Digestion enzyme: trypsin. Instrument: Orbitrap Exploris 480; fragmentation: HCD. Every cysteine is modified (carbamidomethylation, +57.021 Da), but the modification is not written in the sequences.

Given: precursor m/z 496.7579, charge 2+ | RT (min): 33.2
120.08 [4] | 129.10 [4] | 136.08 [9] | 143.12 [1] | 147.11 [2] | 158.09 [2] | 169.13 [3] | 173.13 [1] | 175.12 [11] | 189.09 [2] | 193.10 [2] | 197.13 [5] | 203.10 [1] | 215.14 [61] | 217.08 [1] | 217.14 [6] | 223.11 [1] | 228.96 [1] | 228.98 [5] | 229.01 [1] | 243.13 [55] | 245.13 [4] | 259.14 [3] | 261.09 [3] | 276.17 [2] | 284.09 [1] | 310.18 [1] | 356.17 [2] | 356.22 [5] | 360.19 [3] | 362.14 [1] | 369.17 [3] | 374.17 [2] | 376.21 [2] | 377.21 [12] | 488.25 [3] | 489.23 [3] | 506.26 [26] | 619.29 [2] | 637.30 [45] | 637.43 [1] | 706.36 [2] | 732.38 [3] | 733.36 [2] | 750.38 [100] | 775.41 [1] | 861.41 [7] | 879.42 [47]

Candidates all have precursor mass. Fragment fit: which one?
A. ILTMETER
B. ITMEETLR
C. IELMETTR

C fits best. Matches among the b and y ions: 2 for A, 3 for B and 9 for C.

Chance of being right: 0.99
Fragment annotation: 750.38 y6, 215.14 a2, 243.13 b2, 879.42 y7, 637.30 y5, 506.26 y4, 377.21 y3, 175.12 y1, 861.41 y7-H2O, 217.14 internal LM-CO, 356.22 b3, 245.13 internal LM, 488.25 parent-NH3++, 360.19 y3-NH3, 261.09 internal ME, 489.23 y4-NH3, 259.14 y2-NH3, 733.36 y6-NH3, 158.09 y1-NH3, 276.17 y2, 374.17 internal ELM, 619.29 y5-H2O, 203.10 internal TT, 362.14 internal MET